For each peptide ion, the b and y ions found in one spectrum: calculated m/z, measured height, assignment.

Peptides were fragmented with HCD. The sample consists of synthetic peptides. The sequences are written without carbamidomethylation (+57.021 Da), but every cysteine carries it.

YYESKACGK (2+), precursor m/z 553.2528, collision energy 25
```
[147.113, 130] (y1),
[204.134, 60] (y2),
[327.134, 470] (b2),
[364.165, 60] (y3),
[390.189, 160] (y7^2),
[435.202, 150] (y4),
[456.177, 120] (b3),
[471.721, 500] (y8^2),
[543.209, 40] (b4),
[563.297, 120] (y5),
[650.329, 440] (y6),
[671.304, 20] (b5),
[742.341, 30] (b6),
[779.372, 999] (y7),
[902.371, 30] (b7),
[942.435, 150] (y8),
[959.393, 20] (b8)
```

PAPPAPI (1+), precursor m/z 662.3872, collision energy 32
```
[169.097, 60] (b2),
[229.155, 110] (y2),
[266.150, 280] (b3),
[300.192, 20] (y3),
[363.203, 20] (b4),
[397.245, 50] (y4),
[434.240, 80] (b5),
[494.297, 999] (y5),
[565.334, 10] (y6)
```

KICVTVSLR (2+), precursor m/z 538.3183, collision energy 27
```
[175.119, 85] (y1),
[242.186, 146] (b2),
[288.203, 12] (y2),
[375.235, 49] (y3),
[402.217, 49] (b3),
[417.729, 61] (y7^2),
[474.303, 61] (y4),
[501.285, 61] (b4),
[575.351, 268] (y5),
[602.333, 24] (b5),
[674.420, 231] (y6),
[701.401, 24] (b6),
[834.450, 999] (y7),
[901.518, 24] (b8),
[947.534, 463] (y8)
```

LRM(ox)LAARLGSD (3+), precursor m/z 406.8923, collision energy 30
```
[134.045, 310] (y1),
[209.118, 280] (b3^2),
[221.077, 90] (y2),
[265.660, 40] (b4^2),
[270.192, 130] (b2),
[414.747, 150] (b7^2),
[417.228, 350] (b3),
[499.800, 240] (b9^2),
[530.312, 380] (b4),
[543.316, 210] (b10^2),
[547.283, 120] (y5),
[553.293, 120] (y10^2),
[618.321, 999] (y6),
[689.358, 230] (y7)
```

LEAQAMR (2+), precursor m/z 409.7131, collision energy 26
```
[175.119, 70] (y1),
[243.134, 280] (b2),
[306.159, 30] (y2),
[314.171, 30] (b3),
[377.197, 120] (y3),
[505.255, 140] (y4),
[576.292, 999] (y5),
[705.335, 360] (y6)
```

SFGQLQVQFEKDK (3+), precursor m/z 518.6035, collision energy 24
```
[235.108, 110] (b2),
[292.129, 10] (b3),
[511.269, 20] (y8^2),
[519.277, 20] (y4),
[567.811, 90] (y9^2),
[631.841, 40] (y10^2),
[660.351, 999] (y11^2),
[666.346, 30] (y5),
[733.886, 50] (y12^2),
[794.404, 20] (y6),
[893.473, 20] (y7),
[1021.531, 10] (y8),
[1134.615, 10] (y9)
```

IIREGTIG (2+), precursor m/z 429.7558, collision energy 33
```
[189.123, 130] (y2),
[227.175, 30] (b2),
[335.698, 20] (b6^2),
[383.277, 70] (b3),
[512.319, 30] (b4),
[569.341, 110] (b5),
[632.336, 290] (y6),
[670.388, 999] (b6),
[745.420, 220] (y7),
[783.472, 20] (b7)
```

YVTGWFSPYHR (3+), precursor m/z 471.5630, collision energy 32
```
[175.119, 160] (y1),
[263.139, 110] (b2),
[286.651, 140] (y4^2),
[312.178, 110] (y2),
[330.167, 20] (y5^2),
[364.187, 20] (b3),
[403.701, 30] (y6^2),
[475.241, 120] (y3),
[496.741, 40] (y7^2),
[525.251, 30] (y8^2),
[572.294, 999] (y4),
[575.775, 60] (y9^2),
[607.287, 20] (b5),
[659.326, 340] (y5),
[806.394, 290] (y6),
[992.474, 30] (y7),
[1049.495, 40] (y8)
```

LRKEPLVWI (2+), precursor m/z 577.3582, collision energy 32
```
[132.102, 60] (y1),
[270.192, 30] (b2),
[312.695, 30] (b5^2),
[318.181, 400] (y2),
[369.237, 100] (b6^2),
[398.287, 20] (b3),
[417.250, 20] (y3),
[418.771, 170] (b7^2),
[511.811, 150] (b8^2),
[520.816, 30] (y8^2),
[527.330, 140] (b4),
[624.383, 30] (b5),
[737.467, 280] (b6),
[836.535, 999] (b7),
[1022.615, 80] (b8)
```

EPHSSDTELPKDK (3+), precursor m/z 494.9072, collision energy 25
```
[147.113, 70] (y1),
[227.103, 60] (b2),
[244.147, 190] (y4^2),
[262.140, 50] (y2),
[300.689, 140] (y5^2),
[364.162, 30] (b3),
[365.211, 20] (y6^2),
[390.235, 40] (y3),
[415.735, 180] (y7^2),
[442.175, 30] (b8^2),
[487.287, 999] (y4),
[516.764, 30] (y9^2),
[560.280, 140] (y10^2),
[600.372, 200] (y5),
[628.810, 260] (y11^2),
[653.253, 30] (b6),
[668.804, 80] (b12^2),
[677.336, 20] (y12^2),
[729.414, 60] (y6),
[754.300, 40] (b7),
[883.343, 140] (b8),
[996.427, 20] (b9)
```

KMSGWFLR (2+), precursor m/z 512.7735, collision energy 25
```
[175.119, 70] (y1),
[260.143, 100] (b2),
[288.203, 10] (y2),
[347.175, 20] (b3),
[435.271, 40] (y3),
[621.351, 40] (y4),
[678.372, 110] (y5),
[737.344, 10] (b6),
[765.404, 999] (y6),
[850.428, 40] (b7),
[896.445, 899] (y7)
```

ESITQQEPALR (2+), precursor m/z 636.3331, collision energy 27
```
[175.119, 150] (y1),
[217.082, 180] (b2),
[288.203, 60] (y2),
[330.166, 100] (b3),
[359.240, 40] (y3),
[421.230, 100] (y7^2),
[431.214, 120] (b4),
[456.293, 999] (y4),
[471.754, 290] (y8^2),
[528.296, 130] (y9^2),
[559.272, 50] (b5),
[571.812, 30] (y10^2),
[585.336, 639] (y5),
[687.331, 50] (b6),
[713.394, 879] (y6),
[816.373, 60] (b7),
[841.453, 569] (y7),
[942.500, 909] (y8),
[1055.584, 60] (y9)
```

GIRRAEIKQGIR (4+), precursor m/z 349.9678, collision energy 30
```
[171.113, 20] (b2),
[175.119, 260] (y1),
[242.161, 40] (b4^2),
[277.680, 30] (b5^2),
[288.203, 70] (y2),
[327.214, 10] (b3),
[342.201, 999] (b6^2),
[345.224, 559] (y3),
[351.549, 80] (b9^3),
[357.735, 10] (y6^2),
[370.556, 20] (b10^3),
[398.743, 150] (b7^2),
[408.251, 30] (b11^3),
[462.791, 350] (b8^2),
[473.283, 180] (y4),
[601.378, 20] (y5)
```